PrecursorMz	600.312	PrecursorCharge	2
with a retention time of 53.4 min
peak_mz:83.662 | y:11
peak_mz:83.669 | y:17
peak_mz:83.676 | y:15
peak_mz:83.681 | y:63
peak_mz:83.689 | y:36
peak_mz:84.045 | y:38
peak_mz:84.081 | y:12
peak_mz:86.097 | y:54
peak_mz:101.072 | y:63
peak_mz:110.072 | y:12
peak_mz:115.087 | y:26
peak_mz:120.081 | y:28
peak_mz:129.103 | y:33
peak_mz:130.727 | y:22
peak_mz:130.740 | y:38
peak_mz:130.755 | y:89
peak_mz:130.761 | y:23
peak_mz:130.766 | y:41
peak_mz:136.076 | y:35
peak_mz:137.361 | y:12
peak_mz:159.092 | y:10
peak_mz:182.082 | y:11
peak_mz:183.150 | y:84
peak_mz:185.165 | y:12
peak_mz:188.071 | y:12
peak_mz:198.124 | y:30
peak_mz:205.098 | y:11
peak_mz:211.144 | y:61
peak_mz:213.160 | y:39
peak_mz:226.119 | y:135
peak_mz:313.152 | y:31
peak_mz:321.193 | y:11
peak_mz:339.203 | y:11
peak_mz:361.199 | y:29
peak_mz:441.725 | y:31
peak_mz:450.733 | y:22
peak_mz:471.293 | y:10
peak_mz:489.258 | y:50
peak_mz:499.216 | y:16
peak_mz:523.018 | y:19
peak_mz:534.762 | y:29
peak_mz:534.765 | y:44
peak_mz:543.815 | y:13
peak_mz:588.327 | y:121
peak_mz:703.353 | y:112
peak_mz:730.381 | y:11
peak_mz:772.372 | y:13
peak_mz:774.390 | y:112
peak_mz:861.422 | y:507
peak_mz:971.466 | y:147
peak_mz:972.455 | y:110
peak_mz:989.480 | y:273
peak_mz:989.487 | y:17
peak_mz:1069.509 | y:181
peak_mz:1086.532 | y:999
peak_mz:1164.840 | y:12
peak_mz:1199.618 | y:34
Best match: LPQSADVQRW (almost certain)
Modified residues: none; Intensity explained: 81%; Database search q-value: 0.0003; Protein: Nestin (NES, P48681); Stretches of unproven order: none
What each peak is: [(205.098, "y1"), (361.199, "y2"), (489.258, "y3"), (588.327, "y4"), (703.353, "y5"), (774.390, "y6"), (861.422, "y7"), (989.480, "y8"), (1086.532, "y9"), (211.144, "b2"), (339.203, "b3"), (971.466, "y8-H2O"), (972.455, "y8-NH3"), (1069.509, "y9-NH3"), (534.765, "y9-H2O++"), (321.193, "b3-H2O"), (183.150, "a2"), (1199.618, "prec"), (198.124, "PQ-CO internal"), (226.119, "PQ internal"), (313.152, "PQS internal"), (499.216, "PQSAD internal"), (84.045, "immonium Q-NH3"), (86.097, "immonium L/I"), (101.072, "immonium Q"), (159.092, "immonium W")]

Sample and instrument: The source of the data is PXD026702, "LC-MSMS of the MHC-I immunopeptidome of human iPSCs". Biological source: Homo sapiens. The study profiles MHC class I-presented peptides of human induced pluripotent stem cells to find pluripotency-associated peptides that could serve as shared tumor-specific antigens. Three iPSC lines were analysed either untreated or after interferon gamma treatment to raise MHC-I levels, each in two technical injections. Proteolytic digestion was not part of the sample preparation. Which instrument? Q Exactive HF.